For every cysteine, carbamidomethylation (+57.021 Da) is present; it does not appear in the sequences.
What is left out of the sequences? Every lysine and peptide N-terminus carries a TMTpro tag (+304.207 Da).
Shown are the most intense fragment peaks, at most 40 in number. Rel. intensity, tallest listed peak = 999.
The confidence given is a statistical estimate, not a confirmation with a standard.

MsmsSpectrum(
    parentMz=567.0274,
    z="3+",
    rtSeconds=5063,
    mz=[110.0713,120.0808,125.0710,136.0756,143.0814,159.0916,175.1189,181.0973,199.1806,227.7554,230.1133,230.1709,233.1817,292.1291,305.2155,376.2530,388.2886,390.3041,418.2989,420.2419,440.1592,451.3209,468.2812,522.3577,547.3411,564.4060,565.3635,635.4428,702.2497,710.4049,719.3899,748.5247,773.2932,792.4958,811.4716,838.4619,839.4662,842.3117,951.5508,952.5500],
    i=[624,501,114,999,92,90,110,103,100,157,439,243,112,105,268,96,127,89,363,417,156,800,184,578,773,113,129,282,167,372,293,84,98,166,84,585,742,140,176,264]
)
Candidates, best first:
#1 LEYQLLLAK - 99%
Mods: only the fixed ones | Molecular formula: C68[13C]14H137N13[15N]4O20 | Bond coverage: 8 of 8 | Source protein: BBSome complex member BBS7 (BBS7, Q8IWZ6) | Position in protein: 613-621 | Order not fixed by the main ion series: none
Peak identities:
* 136.0756 = imm. Y
* 292.1291 = internal-YQ
* 305.2155 = tag ion
* 390.3041 = a1
* 418.2989 = b1
* 451.3209 = y1
* 522.3577 = y2
* 547.3411 = b2
* 635.4428 = y3
* 710.4049 = b3
* 748.5247 = y4
* 838.4619 = b4
* 951.5508 = b5

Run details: The sample was obtained from Homo sapiens. Experimental condition: material: cells. The proteins underwent trypsin digestion. Fragmentation: HCD.